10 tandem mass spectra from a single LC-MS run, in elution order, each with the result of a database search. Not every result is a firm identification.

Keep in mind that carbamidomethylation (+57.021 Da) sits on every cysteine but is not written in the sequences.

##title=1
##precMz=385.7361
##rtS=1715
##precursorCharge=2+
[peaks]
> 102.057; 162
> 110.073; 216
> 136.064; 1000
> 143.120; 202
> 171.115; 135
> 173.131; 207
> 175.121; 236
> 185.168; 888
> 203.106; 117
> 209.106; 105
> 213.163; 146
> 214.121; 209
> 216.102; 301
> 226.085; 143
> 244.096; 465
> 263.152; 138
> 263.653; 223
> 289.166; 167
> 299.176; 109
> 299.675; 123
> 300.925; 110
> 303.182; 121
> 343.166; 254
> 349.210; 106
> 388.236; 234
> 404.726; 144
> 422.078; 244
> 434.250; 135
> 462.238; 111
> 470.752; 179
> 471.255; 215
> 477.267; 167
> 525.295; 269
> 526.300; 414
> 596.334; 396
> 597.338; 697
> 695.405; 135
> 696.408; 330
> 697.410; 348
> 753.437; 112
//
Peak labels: 175.121 y1 +R | 171.115 b2 +VA | 299.176 b4 +AG | 596.334 b7 +LSP | 143.120 a2
Best candidate: VAAGLSPR [tentative]

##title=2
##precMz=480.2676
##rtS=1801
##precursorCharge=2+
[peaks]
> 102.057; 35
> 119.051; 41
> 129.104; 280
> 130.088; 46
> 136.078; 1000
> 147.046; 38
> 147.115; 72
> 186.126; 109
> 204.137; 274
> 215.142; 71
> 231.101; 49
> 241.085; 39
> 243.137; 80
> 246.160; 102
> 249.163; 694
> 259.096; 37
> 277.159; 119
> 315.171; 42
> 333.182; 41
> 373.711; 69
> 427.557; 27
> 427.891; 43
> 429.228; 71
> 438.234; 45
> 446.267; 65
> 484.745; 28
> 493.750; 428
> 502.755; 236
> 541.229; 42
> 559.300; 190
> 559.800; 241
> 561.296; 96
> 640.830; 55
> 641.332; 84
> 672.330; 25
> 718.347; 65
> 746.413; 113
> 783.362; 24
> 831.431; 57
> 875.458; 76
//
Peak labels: 246.160 y2 +AR | 718.347 y6 | 831.431 y7 +L
Best candidate: KLDELDAR [good]
Modifications: none; Cleavages seen: 3 of 7; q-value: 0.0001

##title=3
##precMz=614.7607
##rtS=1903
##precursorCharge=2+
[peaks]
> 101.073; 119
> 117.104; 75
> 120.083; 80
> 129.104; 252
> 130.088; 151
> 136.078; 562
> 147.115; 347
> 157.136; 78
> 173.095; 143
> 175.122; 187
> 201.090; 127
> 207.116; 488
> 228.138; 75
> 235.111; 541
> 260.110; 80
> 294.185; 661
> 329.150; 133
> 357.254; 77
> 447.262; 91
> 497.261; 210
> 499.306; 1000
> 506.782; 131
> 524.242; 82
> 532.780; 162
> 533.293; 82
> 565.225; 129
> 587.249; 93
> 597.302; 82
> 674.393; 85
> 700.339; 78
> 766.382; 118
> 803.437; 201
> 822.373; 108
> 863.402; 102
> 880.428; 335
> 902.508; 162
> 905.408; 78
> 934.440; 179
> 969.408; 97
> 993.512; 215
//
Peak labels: 175.122 y1 +R | 822.373 y6 | 969.408 y7 +M[Oxidation] | 565.225 y8 2+ +C | 260.110 b2 +VC | 905.408 y7-CH4SO | 101.073 imm(Q)
Best candidate: VCM[Oxidation]DQCMIR [good]
Modifications: oxidation on M3; Cleavages seen: 4 of 8; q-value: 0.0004
Probably mixed in: YAINNKDDFK, 2+, precursor 614.31. Ions: 147.115 y1 | 235.111 b2 | 294.185 y2 | 524.242 y4 | 766.382 y6 | 880.428 y7 | 934.440 b8 | 993.512 y8

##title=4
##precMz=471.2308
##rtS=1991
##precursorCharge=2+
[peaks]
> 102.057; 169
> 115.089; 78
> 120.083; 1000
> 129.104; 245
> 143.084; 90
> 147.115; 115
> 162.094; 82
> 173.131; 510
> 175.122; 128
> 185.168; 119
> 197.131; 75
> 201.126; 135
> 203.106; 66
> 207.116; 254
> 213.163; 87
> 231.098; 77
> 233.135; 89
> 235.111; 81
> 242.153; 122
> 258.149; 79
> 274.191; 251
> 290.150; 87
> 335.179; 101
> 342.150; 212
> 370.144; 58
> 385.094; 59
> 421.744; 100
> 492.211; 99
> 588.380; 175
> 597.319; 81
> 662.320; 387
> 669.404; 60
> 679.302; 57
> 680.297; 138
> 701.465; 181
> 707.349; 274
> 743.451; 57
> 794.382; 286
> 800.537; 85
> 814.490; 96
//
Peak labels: 147.115 y1 +K | 335.179 y3 +GM | 707.349 y7 | 794.382 y8 +S | 235.111 b2 +FS | 129.104 y1-H2O | 207.116 a2 | 102.057 imm(E) | 120.083 imm(F)
Best candidate: FSGSVEGMK [firm]
Modifications: none; Cleavages seen: 4 of 8; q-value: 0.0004; Protein match: Cytochrome bb' ubiquinol oxidase (Subunit I) (cydA, A0A1D2KF79)

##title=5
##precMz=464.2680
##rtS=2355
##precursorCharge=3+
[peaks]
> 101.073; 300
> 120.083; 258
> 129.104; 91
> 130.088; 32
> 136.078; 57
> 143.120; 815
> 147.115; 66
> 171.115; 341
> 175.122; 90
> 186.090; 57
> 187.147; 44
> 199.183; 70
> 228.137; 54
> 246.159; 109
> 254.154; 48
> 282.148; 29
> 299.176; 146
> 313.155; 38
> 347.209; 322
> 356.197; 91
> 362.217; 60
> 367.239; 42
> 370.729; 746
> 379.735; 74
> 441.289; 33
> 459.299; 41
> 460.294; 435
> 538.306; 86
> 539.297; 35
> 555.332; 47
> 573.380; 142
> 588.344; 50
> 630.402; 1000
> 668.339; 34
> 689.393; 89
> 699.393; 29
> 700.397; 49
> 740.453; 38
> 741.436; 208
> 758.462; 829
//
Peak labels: 147.115 y1 +K | 459.299 y4 +ALQ | 588.344 y5 +E | 689.393 y6 +T | 441.289 b4 | 555.332 b5 +N | 129.104 y1-H2O | 130.088 y1-NH3 | 538.306 b5-NH3 | 101.073 imm(Q) | 120.083 imm(F)
Best candidate: KVVNNFTEALQK [good]
Modifications: none; Cleavages seen: 6 of 11; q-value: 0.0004; Protein match: Penicillin-binding transpeptidase domain-containing protein (CNY62_03105, A0A1D2LX13)

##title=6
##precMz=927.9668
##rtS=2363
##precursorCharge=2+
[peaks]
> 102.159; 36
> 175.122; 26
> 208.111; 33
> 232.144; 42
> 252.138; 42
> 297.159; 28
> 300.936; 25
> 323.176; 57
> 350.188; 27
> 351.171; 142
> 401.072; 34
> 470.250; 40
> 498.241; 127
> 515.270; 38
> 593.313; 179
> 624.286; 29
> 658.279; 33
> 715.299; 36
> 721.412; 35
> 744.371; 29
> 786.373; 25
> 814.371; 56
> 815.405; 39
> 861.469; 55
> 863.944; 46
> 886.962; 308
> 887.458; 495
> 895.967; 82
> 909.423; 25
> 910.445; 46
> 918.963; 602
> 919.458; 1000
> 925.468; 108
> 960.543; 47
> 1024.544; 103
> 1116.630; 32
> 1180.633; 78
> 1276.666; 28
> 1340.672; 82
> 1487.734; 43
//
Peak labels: 175.122 y1 +R | 232.144 y2 +G | 593.313 y5 +PTY | 721.412 y6 +K | 925.468 y8 +GM[Oxidation] | 1024.544 y9 +V | 1180.633 y11 +GV | 1340.672 y12 +C | 1487.734 y13 +F | 744.371 y13 2+ | 815.405 y15 2+ +AA | 863.944 y16 2+ +P | 297.159 b3 +QPA | 515.270 b5 +AF | 861.469 y8-CH4SO | 960.543 y9-CH4SO | 1116.630 y11-CH4SO | 1276.666 y12-CH4SO | 208.111 b2-H2O | 350.188 b4-H2O | 351.171 b4-NH3 | 498.241 b5-NH3 | 658.279 b6-NH3 | 715.299 b7-NH3 | 814.371 b8-NH3 | 895.967 parent-CH4SO 2+ | 918.963 parent-H2O 2+ | 919.458 parent-NH3 2+
Best candidate: QPAAFCGVVGM[Oxidation]KPTYGR [firm]
Modifications: oxidation on M11; Cleavages seen: 12 of 16; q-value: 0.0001; Protein match: Glutamyl-tRNA(Gln) amidotransferase subunit A (gatA, A0A1D2L951)

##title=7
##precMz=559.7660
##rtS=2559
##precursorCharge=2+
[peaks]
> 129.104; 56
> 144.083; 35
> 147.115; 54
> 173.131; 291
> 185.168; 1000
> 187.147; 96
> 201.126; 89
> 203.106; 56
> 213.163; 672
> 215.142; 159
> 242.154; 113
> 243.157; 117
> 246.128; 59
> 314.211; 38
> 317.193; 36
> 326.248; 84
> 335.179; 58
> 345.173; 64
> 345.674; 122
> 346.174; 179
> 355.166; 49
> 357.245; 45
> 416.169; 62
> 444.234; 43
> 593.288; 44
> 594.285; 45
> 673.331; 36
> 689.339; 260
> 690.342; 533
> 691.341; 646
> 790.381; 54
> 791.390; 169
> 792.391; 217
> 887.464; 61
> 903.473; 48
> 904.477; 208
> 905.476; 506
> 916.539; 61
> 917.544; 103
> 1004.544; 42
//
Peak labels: 147.115 y1 +K | 246.128 a2
Best candidate: CLM[Oxidation]LGYSMK [tentative] or CLMLGYSM[Oxidation]K [speculative]
The doubt is over which residue is modified.

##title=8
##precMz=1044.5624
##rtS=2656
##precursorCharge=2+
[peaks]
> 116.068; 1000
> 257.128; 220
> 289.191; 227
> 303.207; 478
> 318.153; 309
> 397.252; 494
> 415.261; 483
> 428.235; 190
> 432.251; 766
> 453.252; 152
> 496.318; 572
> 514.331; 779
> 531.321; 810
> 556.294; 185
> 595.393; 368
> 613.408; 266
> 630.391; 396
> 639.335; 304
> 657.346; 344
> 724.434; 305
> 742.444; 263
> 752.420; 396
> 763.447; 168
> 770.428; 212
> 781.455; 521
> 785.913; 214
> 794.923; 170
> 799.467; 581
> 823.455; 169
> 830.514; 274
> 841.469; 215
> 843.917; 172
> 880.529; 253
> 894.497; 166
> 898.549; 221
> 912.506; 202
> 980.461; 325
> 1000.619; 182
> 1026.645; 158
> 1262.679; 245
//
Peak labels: 289.191 y3 +AAK | 794.923 y14 2+ | 843.917 b14 2+ | 785.913 y14-H2O 2+
Best candidate: TNQRPVELINDENYIAAK [tentative]

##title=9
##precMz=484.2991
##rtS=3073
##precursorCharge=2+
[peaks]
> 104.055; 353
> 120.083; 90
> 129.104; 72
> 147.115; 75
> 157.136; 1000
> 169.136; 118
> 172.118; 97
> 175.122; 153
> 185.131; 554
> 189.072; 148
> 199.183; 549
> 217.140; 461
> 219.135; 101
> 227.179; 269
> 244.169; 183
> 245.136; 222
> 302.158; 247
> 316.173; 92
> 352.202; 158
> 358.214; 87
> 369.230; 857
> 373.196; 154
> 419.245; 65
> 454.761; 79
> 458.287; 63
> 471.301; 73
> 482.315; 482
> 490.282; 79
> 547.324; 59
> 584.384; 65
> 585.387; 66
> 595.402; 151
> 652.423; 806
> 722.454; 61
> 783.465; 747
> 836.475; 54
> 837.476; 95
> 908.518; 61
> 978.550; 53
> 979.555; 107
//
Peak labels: 175.122 y1 +R | 369.230 y3 +PP | 482.315 y4 +L | 595.402 y5 +L | 652.423 y6 +G | 783.465 y7 +M | 185.131 b2 +AI | 316.173 b3 +M | 373.196 b4 +G | 352.202 y3-NH3 | 157.136 a2 | 189.072 internal MG | 199.183 internal LL-CO | 217.140 internal IM-CO | 227.179 internal LL | 245.136 internal IM | 302.158 internal IMG | 104.055 imm(M)
Best candidate: AIMGLLPPR [firm]
Modifications: none; Cleavages seen: 6 of 8; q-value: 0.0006; Protein match: ABC transporter ATP-binding protein (oppD, A0A1D2K3E4)

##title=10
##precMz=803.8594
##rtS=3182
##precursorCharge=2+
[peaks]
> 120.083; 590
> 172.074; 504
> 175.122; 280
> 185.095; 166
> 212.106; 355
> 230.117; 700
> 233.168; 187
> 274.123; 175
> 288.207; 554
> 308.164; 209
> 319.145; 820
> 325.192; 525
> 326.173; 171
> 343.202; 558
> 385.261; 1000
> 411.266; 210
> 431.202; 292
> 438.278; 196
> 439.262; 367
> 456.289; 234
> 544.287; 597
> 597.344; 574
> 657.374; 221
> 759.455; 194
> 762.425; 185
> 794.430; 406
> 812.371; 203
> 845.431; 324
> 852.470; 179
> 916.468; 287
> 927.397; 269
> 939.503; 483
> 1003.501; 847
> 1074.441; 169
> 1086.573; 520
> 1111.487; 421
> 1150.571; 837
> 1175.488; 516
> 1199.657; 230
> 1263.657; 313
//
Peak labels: 175.122 y1 +R | 288.207 y2 +I | 812.371 y6 | 927.397 y7 +D | 1074.441 y8 +M[Oxidation] | 1175.488 y9 +T | 172.074 b2 +GN | 319.145 b3 +F | 1111.487 y9-CH4SO | 120.083 imm(F)
Best candidate: GNFITM[Oxidation]DYMDDIR [firm]
Modifications: oxidation on M6; Cleavages seen: 8 of 12; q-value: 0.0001; Protein match: Elongation factor 4 (lepA, A0A1D2JX39)
Probably mixed in: QTLLFSATM[Oxidation]PDPIR, 2+, precursor 803.43. Ions: 230.117 b2 | 343.202 b3 | 385.261 y3 | 456.289 b4 | 597.344 y5 | 845.431 y7 | 916.468 y8 | 1003.501 y9 | 1150.571 y10 | 1263.657 y11

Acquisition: Proteins were cut into peptides with trypsin. MS2 spectra: HCD, acquired on Q Exactive HF-X.